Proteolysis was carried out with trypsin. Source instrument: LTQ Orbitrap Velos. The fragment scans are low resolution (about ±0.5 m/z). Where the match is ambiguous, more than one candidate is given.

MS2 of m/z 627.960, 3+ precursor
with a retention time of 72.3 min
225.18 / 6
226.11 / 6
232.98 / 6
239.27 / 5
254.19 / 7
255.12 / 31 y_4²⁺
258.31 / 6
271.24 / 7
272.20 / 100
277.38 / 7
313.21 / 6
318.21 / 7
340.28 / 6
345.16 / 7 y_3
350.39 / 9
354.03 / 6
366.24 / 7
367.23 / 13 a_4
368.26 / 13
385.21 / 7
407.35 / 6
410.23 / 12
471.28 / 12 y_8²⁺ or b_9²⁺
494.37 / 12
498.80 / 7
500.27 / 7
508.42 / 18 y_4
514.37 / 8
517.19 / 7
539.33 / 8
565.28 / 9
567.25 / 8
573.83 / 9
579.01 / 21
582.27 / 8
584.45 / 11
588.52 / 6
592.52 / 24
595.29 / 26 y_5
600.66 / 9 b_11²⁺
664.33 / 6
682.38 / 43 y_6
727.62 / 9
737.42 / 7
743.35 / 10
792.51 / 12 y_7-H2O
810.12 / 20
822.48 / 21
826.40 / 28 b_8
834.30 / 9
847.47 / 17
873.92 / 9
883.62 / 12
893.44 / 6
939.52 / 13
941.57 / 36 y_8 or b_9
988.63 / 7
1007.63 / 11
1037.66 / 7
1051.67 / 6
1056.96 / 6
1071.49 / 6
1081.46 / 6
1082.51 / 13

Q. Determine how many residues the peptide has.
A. The peptide has 17 residues.

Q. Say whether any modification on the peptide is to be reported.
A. Yes, namely carbamidomethylation on C5.

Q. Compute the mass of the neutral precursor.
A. Applying (m/z − 1.00728) × 3 yields 1880.858 Da.

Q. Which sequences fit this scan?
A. TVHGC[Carbamidomethyl]TAVDMQSSYVAR
P(correct): 99%

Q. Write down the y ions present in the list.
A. y3, y4, y5 and y6.

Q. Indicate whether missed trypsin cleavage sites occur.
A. Missed cleavages: none.

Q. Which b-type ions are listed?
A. b8 and b11.